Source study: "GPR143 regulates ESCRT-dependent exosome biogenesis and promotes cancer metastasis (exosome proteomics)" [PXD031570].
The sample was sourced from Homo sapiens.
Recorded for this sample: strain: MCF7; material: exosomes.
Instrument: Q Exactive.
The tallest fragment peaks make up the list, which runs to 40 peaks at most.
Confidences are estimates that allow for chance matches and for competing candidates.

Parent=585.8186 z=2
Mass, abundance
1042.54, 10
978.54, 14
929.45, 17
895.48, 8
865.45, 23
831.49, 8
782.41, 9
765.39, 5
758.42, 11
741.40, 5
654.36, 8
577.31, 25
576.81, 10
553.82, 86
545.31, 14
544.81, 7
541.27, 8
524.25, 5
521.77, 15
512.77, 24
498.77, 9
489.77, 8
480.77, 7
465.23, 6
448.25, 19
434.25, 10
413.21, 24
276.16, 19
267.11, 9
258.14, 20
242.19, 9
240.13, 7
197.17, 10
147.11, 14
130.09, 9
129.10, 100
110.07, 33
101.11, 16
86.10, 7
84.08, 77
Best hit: KLM[Oxidation]QLQHEK
Chance of being right: 99%
Chemical formula: C50H87N15O15S | Precursor error: -0.0 ppm | Matched intensity: 91% | Cleavages seen: 8 of 8 | From protein: Coiled-coil domain-containing protein 6 (CCDC6, Q16204) | Precursor neutral mass: 1169.623 Da
Peak assignments: y1-H2O (129.10); precursor-CH4SO(2+) (553.82); imm(K-NH3) (84.08); imm(H) (110.07); precursor-NH3(2+) (577.31); y3 (413.21); b8(2+) (512.77); y7-CH4SO (865.45); y2-H2O (258.14); b7(2+) (448.25); y2 (276.16); y7 (929.45); a1 (101.11); y8(2+) (521.77); y1 (147.11); y8-CH4SO (978.54); b6 (758.42); precursor-H2O(2+) (576.81); y8 (1042.54); internal-HE (267.11); y1-NH3 (130.09); b2 (242.19); y6 (782.41); b7 (895.48); y8-CH4SO(2+) (489.77); y4 (541.27); b7-CH4SO (831.49); y5 (654.36); imm(L/I) (86.10); y7(2+) (465.23); b6-NH3 (741.40); y6-NH3 (765.39); y4-NH3 (524.25)